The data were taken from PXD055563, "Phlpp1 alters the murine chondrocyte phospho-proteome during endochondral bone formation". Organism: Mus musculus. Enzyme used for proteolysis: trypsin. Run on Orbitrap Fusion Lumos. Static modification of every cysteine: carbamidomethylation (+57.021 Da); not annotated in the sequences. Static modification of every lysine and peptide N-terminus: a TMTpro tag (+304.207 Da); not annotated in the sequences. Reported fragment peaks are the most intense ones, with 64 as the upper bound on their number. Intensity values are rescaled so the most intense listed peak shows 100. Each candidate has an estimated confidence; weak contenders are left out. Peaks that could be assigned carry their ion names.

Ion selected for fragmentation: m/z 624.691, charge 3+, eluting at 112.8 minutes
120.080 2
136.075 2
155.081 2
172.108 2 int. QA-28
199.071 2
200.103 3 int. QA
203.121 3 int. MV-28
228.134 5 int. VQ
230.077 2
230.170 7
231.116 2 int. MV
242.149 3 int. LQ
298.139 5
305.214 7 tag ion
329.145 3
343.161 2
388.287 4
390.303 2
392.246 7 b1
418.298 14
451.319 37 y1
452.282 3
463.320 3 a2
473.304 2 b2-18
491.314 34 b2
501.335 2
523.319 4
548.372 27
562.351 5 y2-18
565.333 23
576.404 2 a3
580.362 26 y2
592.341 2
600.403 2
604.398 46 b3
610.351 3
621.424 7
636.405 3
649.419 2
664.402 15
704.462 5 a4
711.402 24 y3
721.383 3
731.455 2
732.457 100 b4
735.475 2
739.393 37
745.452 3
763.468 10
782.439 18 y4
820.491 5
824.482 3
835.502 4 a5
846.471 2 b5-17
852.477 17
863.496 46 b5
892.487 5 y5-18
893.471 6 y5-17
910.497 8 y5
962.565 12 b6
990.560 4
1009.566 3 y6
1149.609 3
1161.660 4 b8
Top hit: SVLQMVQAMEK
Certainty: 0.99
Could also be: none in contention
PTMs: only the fixed ones; Calculated mass: 1871.0506 Da; Matched intensity: 65%; Backbone bonds with an ion: 10 of 10; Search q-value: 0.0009; Neutral mass: 1871.051 Da; Termini: one end was not made by the enzyme